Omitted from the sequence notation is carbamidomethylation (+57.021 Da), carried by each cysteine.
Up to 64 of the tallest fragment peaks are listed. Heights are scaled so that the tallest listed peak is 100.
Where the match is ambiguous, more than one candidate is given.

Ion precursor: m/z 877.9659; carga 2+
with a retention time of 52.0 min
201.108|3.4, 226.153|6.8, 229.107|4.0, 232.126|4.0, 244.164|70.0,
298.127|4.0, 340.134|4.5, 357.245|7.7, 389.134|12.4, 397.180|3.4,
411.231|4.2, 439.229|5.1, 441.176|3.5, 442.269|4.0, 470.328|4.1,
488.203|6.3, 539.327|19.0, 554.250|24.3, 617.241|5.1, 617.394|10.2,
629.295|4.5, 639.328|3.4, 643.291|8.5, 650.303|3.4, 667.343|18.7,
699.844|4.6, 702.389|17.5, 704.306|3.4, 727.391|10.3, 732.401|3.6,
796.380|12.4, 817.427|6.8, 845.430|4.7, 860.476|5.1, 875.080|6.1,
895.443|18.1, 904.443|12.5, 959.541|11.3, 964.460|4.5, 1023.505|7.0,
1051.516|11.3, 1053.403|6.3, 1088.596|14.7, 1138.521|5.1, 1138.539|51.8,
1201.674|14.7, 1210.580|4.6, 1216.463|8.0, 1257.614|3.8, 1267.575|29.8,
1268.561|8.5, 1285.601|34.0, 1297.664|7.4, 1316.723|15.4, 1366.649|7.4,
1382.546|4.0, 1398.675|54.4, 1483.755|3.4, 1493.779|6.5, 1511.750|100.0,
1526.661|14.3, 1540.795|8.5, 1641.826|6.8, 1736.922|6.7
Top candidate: ITSHDIEVQDFLIPK
Probability correct: 99%
Other candidates: none
PTMs: none | Formula: C80H127N19O25 | Explained intensity: 72% | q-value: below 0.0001 | Observed mass: 1753.917 Da | Order taken from the database: P14-K15
What each peak is:
201.108|3.4 "n/a", 226.153|6.8 "y(2)-H2O", 229.107|4.0 "n/a", 232.126|4.0 "n/a", 244.164|70.0 "y(2)",
298.127|4.0 "n/a", 340.134|4.5 "n/a", 357.245|7.7 "y(3)", 389.134|12.4 "n/a", 397.180|3.4 "n/a",
411.231|4.2 "a(4)", 439.229|5.1 "b(4)", 441.176|3.5 "n/a", 442.269|4.0 "n/a", 470.328|4.1 "y(4)",
488.203|6.3 "n/a", 539.327|19.0 "n/a", 554.250|24.3 "b(5)", 617.241|5.1 "n/a", 617.394|10.2 "y(5)",
629.295|4.5 "n/a", 639.328|3.4 "n/a", 643.291|8.5 "b(11)^2", 650.303|3.4 "n/a", 667.343|18.7 "b(6)",
699.844|4.6 "b(12)^2", 702.389|17.5 "n/a", 704.306|3.4 "n/a", 727.391|10.3 "y(12)^2", 732.401|3.6 "n/a",
796.380|12.4 "b(7)", 817.427|6.8 "n/a", 845.430|4.7 "n/a", 860.476|5.1 "y(7)", 875.080|6.1 "n/a",
895.443|18.1 "b(8)", 904.443|12.5 "n/a", 959.541|11.3 "y(8)", 964.460|4.5 "n/a", 1023.505|7.0 "b(9)",
1051.516|11.3 "n/a", 1053.403|6.3 "n/a", 1088.596|14.7 "y(9)", 1138.521|5.1 "n/a", 1138.539|51.8 "b(10)",
1201.674|14.7 "y(10)", 1210.580|4.6 "n/a", 1216.463|8.0 "n/a", 1257.614|3.8 "n/a", 1267.575|29.8 "b(11)-H2O",
1268.561|8.5 "b(11)-NH3", 1285.601|34.0 "b(11)", 1297.664|7.4 "n/a", 1316.723|15.4 "y(11)", 1366.649|7.4 "n/a",
1382.546|4.0 "n/a", 1398.675|54.4 "b(12)", 1483.755|3.4 "n/a", 1493.779|6.5 "b(13)-H2O", 1511.750|100.0 "b(13)",
1526.661|14.3 "n/a", 1540.795|8.5 "y(13)", 1641.826|6.8 "y(14)", 1736.922|6.7 "n/a"

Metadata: The protease used was trypsin.